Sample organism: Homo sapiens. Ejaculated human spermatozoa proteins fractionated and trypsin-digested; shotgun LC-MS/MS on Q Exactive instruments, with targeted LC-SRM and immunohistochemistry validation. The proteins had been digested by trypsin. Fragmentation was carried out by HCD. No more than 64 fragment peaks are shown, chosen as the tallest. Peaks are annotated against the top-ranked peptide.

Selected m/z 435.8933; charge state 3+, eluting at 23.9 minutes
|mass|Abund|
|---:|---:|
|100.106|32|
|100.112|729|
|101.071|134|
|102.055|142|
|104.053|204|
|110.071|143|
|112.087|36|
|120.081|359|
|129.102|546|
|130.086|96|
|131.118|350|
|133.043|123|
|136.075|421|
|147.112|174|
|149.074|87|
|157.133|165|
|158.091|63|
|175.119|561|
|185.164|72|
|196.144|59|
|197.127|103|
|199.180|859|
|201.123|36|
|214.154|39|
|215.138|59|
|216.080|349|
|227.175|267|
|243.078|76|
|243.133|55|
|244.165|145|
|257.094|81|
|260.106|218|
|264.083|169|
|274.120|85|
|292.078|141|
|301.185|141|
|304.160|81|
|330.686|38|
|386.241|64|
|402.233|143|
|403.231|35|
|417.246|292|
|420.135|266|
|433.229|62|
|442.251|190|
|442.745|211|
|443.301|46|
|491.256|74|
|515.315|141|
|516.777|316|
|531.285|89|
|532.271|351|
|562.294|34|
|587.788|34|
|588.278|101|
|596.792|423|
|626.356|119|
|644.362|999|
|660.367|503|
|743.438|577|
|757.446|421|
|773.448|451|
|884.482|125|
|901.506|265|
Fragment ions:
101.071: imm(Q)
102.055: imm(E)
104.053: imm(M)
112.087: imm(R-17)
133.043: imm(C(cam))
158.091: y1-17
175.119: y1
274.120: b2
304.160: y2
330.686: y5(2+)
417.246: y3
420.135: int. C[Carbamidomethyl]MQ
442.251: y7-18(2+)
442.745: y7-17(2+)
516.777: y8(2+)
532.271: y4
587.788: y9-18(2+)
588.278: y9-17(2+)
596.792: y9(2+)
660.367: y5
773.448: y6
884.482: y7-17
901.506: y7
Likeliest peptide: LC[Carbamidomethyl]MQIKN[Deamidated]LER 99%
Chemical formula: C54H96N16O17S2
Calculated monoisotopic mass: 1304.6581 Da
Precursor error: -0.0 ppm
Explained intensity: 36%
Protein's organism: Homo sapiens
Precursor neutral mass: 1304.658 Da
Order not fixed by the main ion series: none